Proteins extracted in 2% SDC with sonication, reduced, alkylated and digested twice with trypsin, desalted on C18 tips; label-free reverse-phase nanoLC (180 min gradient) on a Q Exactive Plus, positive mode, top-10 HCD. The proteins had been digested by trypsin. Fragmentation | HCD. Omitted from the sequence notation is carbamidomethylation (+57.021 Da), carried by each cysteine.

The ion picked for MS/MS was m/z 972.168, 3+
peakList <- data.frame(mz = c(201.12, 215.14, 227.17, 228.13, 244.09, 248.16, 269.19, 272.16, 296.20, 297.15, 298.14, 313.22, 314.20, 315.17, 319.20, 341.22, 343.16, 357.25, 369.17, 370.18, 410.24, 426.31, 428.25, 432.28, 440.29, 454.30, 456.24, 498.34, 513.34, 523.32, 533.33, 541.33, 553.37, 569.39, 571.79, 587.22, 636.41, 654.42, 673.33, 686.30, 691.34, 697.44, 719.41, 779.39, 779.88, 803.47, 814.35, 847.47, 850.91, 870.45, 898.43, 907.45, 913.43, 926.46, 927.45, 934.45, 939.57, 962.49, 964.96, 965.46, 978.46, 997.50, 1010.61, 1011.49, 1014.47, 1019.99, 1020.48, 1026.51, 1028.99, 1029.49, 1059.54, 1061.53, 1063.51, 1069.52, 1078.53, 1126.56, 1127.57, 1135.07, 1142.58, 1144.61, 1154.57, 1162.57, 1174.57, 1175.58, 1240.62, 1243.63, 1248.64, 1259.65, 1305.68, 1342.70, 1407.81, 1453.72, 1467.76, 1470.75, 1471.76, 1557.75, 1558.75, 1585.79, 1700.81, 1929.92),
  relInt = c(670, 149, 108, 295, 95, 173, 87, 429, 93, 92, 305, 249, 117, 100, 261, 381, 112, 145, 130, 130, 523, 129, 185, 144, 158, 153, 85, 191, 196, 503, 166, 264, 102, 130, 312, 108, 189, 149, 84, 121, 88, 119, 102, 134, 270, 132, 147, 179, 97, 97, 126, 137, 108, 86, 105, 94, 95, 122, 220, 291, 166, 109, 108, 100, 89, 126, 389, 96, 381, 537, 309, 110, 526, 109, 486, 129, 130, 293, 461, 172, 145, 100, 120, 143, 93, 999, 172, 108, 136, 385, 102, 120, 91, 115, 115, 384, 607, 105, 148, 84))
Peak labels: none
ID: no peptide assigned
Precursor neutral mass: 2913.482 Da